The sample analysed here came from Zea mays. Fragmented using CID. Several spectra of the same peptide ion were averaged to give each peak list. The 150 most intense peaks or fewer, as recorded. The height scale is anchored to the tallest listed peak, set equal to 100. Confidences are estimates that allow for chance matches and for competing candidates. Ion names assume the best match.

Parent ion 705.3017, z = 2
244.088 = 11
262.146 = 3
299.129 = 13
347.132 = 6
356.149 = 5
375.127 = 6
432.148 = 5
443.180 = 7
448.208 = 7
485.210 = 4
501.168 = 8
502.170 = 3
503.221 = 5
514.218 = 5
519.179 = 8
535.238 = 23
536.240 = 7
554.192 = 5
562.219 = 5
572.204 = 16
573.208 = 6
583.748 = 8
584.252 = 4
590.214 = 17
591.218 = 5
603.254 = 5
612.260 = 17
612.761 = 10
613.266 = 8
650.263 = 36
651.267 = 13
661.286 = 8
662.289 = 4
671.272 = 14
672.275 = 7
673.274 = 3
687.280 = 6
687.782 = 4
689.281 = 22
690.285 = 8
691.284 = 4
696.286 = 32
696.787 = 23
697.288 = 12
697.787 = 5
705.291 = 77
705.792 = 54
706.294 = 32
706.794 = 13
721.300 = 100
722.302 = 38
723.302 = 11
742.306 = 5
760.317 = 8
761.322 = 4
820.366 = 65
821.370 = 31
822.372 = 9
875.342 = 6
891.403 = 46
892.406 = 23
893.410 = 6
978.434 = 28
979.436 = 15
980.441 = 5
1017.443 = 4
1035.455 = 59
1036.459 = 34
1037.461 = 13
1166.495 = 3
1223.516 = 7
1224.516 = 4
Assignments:
- 244.09: b3
- 262.15: y2
- 347.13: a4
- 375.13: b4
- 432.15: b5
- 448.21: y4
- 501.17: b6-H2O
- 502.17: b6-H2O 13C
- 519.18: b6
- 535.24: y5
- 536.24: y5 13C
- 562.22: a7
- 572.20: b7-H2O
- 573.21: b7-H2O 13C
- 583.75: y12++
- 584.25: y12++ 13C
- 590.21: b7
- 591.22: b7 13C
- 603.25: y13-H2O++
- 612.26: y13++
- 612.76: y13++ 13C
- 613.27: y13++ 13C2
- 650.26: y6
- 651.27: y6 13C
- 661.29: a8
- 662.29: a8 13C
- 671.27: b8-H2O
- 672.28: b8-H2O 13C
- 673.27: b8-H2O 13C2
- 689.28: b8
- 690.29: b8 13C
- 691.28: b8 13C2
- 696.29: precursor-H2O++
- 696.79: precursor-H2O++ 13C
- 697.29: precursor-H2O++ 13C2
- 697.79: precursor-H2O++ 13C3
- 705.29: precursor++
- 705.79: precursor++ 13C
- 706.29: precursor++ 13C2
- 706.79: precursor++ 13C3
- 721.30: y7
- 722.30: y7 13C
- 723.30: y7 13C2
- 742.31: b9-H2O
- 760.32: b9
- 761.32: b9 13C
- 820.37: y8
- 821.37: y8 13C
- 822.37: y8 13C2
- 875.34: b10
- 891.40: y9
- 892.41: y9 13C
- 893.41: y9 13C2
- 978.43: y10
- 979.44: y10 13C
- 980.44: y10 13C2
- 1017.44: y11-H2O
- 1035.46: y11
- 1036.46: y11 13C
- 1037.46: y11 13C2
- 1166.50: y12
- 1223.52: y13
- 1224.52: y13 13C
Proposed sequence: GEGMGSAVADSGESR (0.99)
Mods: none | Formula: C53H88N18O25S | Calculated monoisotopic mass: 1408.5889 Da | Intensity explained: 95% | Backbone bonds with an ion: 11 of 14 | Stretches of unproven order: G1-E2, G12-E13, S14-R15